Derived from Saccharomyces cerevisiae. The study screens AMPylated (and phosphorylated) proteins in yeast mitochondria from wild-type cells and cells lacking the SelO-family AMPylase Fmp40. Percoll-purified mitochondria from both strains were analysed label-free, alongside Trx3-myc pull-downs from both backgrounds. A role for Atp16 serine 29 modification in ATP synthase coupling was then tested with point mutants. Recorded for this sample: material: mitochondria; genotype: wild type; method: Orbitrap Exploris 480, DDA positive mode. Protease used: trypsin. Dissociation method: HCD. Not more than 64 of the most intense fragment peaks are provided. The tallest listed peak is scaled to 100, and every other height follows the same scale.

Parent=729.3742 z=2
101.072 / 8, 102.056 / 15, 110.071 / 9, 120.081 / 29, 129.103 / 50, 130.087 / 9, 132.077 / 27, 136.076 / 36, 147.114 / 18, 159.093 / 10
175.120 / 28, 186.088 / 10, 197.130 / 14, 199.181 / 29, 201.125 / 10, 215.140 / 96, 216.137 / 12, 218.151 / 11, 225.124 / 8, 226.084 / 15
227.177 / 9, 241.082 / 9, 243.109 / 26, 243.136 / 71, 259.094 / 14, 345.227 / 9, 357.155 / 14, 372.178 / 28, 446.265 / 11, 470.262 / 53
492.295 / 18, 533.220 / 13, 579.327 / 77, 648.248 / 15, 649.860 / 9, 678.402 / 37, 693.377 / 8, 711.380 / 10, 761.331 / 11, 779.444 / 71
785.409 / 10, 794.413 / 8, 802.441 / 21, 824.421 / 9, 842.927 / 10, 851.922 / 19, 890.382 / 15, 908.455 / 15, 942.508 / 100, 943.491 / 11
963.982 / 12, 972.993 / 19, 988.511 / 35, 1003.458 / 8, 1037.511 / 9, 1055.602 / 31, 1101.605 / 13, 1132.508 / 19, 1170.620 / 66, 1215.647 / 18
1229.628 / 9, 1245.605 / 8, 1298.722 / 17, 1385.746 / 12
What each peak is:
101.072  imm Q
102.056  imm E
129.103  y_1-H2O+
130.087  y_1-NH3+
147.114  y_1+
159.093  imm W
201.125  y_2-NH3+
218.151  y_2+
226.084  b_2-NH3+
243.109  b_2+
357.155  b_3+
446.265  y_4+
785.409  y_7-NH3+
802.441  y_7+
988.511  y_8+
1101.605  y_9+
1215.647  y_10+
Peptide candidates: {"NQNLWQEVDLAK": "firm, 99%"}
Modified residues: none | Calculated monoisotopic mass: 1456.7310 Da | Precursor error: +1.9 ppm | Cleavages seen: 7 of 11 | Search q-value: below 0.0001 | Source protein: Putative lipoate-protein ligase A (AIM22, P47051) | Location: 166-177 | Taxon: Saccharomyces cerevisiae | Stretches of unproven order: N1-Q2, Q6-V8, D9-L10
Probable co-eluting peptide: LEEIDSDSKDIYTVSFGIR (3+), giving y_1+ 175.120, b_2+ 243.136, y_3+ 345.227, b_3+ 372.178, y_4+ 492.295, y_5+ 579.327, y_6+ 678.402, y_7+ 779.444, y_8+ 942.508, y_9+ 1055.602, b_10+ 1132.508, y_10+ 1170.620, y_11+ 1298.722, y_12+ 1385.746